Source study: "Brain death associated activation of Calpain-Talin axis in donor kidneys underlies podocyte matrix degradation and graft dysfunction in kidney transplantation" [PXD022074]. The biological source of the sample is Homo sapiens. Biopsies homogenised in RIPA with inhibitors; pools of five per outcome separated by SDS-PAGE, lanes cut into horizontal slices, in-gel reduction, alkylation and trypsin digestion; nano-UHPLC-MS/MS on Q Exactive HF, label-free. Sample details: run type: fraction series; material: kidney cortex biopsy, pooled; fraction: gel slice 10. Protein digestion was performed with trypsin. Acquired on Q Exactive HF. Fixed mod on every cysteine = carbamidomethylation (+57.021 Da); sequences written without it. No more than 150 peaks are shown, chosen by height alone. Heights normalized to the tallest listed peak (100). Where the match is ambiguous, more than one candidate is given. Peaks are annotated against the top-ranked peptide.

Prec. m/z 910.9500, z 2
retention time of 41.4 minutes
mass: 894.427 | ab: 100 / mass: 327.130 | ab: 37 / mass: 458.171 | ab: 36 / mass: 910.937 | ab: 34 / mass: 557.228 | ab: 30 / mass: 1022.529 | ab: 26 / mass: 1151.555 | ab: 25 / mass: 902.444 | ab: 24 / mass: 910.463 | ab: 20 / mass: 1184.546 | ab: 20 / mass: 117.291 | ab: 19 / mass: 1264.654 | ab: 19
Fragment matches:
894.427 y8
1022.529 y9 +K
1151.555 y10 +E
1264.654 y11 +L
327.130 b3 +(+26)-QGD
458.171 b4 +M
557.228 b5 +V
902.444 precursor-NH3^2
Sequence: (+26)-QGDMVLEKPYSEATAR (prob. 0.40)
Observed mass: 1819.885 Da